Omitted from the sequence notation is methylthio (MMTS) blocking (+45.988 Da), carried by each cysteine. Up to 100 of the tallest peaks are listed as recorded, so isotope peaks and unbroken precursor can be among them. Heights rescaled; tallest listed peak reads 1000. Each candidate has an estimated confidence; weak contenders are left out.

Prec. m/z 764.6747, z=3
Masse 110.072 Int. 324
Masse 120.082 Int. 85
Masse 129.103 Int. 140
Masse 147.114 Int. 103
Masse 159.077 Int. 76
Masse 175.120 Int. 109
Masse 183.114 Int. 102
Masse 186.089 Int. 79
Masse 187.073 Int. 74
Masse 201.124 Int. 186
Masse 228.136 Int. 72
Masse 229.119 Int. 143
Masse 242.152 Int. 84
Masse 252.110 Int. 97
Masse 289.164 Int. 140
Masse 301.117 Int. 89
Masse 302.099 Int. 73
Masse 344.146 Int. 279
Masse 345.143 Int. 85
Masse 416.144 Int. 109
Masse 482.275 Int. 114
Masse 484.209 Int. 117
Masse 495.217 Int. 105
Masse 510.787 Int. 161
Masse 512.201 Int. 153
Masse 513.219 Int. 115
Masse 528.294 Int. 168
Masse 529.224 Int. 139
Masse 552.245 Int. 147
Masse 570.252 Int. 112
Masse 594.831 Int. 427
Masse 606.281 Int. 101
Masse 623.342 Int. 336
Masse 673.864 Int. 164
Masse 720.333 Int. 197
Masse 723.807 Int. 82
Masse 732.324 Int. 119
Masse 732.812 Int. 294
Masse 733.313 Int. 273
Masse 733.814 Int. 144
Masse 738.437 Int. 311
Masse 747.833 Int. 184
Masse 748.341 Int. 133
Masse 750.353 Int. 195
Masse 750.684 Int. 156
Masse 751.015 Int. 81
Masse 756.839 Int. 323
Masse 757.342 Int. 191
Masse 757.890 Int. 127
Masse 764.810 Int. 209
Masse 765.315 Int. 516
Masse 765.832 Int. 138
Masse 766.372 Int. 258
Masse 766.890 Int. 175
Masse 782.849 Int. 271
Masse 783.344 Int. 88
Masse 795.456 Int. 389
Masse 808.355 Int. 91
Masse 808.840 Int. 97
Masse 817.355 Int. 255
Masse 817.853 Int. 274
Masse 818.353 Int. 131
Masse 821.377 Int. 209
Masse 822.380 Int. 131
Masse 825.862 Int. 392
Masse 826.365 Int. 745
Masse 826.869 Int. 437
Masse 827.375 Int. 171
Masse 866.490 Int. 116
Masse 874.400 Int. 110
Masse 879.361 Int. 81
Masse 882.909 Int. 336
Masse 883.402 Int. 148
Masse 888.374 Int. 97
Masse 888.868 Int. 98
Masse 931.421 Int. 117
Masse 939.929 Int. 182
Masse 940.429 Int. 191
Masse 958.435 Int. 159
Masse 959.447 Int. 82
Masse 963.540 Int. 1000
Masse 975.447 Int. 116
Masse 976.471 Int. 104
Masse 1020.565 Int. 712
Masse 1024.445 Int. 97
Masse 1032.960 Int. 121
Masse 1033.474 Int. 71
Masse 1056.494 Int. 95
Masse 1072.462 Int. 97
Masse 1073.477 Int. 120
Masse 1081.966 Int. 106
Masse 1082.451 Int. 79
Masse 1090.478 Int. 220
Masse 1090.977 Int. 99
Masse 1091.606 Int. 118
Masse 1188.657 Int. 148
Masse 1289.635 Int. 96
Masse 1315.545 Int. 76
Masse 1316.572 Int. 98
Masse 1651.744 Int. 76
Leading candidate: IDDANISTFNENHTNSTENR
Match probability: 99%
Also possible: none close
Mods: none | Formula: C92H142N30O39 | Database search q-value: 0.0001 | Protein: Uncharacterized vacuolar membrane protein YNL115C (YNL115C, P53925) | Protein's organism: Saccharomyces cerevisiae
Matched peaks: 826.365: y14++ isotope; 826.869: y14++ 2nd isotope; 825.862: y14++; 110.072: immonium H; 344.146: b3+; 817.853: y14-NH3++ isotope; 817.355: y14-NH3++; 821.377: y7+; 720.333: y6+; 201.124: a2+; 827.375: y14++ 3rd isotope; 958.435: y8+; 512.201: b5-NH3+; 229.119: b2+; 289.164: y2+; 529.224: b5+; 822.380: y7+ isotope; 818.353: y14-NH3++ 2nd isotope; 1073.477: b10-H2O+; 175.120: y1+; 416.144: internal-DDAN; 606.281: y5+; 1316.572: b12-H2O+; 1072.462: y9+; 301.117: internal-DAN; 120.082: immonium F; 345.143: internal-TEN; 1315.545: y11+; 302.099: internal-DDA

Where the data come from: The biological material was derived from Saccharomyces cerevisiae. Proteins were proteolysed with trypsin.